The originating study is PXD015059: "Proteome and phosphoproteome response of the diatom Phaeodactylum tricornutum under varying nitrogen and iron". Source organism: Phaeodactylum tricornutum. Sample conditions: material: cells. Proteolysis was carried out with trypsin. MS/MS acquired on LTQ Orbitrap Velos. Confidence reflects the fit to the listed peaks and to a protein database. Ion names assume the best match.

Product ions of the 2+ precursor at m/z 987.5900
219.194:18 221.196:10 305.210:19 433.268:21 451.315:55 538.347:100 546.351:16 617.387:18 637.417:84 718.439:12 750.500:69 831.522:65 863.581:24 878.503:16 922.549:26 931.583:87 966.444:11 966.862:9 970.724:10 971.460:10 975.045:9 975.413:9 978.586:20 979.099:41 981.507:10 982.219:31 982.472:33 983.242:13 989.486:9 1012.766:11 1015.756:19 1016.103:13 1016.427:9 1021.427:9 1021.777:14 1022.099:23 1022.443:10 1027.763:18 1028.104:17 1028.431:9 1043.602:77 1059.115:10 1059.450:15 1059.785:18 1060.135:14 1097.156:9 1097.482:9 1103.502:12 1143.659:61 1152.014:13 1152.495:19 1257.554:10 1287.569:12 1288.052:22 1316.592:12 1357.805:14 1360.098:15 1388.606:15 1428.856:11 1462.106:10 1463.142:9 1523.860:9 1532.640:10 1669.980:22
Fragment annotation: cleaved tag (305.210) | b1 (433.268) | y1 (451.315) | b2 (546.351) | b3 (617.387) | b4 (718.439) | b5 (831.522) | y6 (931.583) | parent-H2O²⁺ (978.586) | b7 (1043.602) | y8 (1143.659) | y10 (1357.805) | b12 (1523.860)
Proposed peptide: (+304.21)-QLATLPDPLGNVK(+304.21) (secure, 99%)
Modified residues: an iTRAQ 8-plex tag on the N-terminus and an iTRAQ 8-plex tag on K13
Calculated monoisotopic mass: 1973.1771 Da
Precursor mass error: -5.9 ppm
Cleavages seen: 7 of 12
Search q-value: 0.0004
Protein's organism: Phaeodactylum tricornutum
Order not shown by the fragments: P6-D7, P8-V12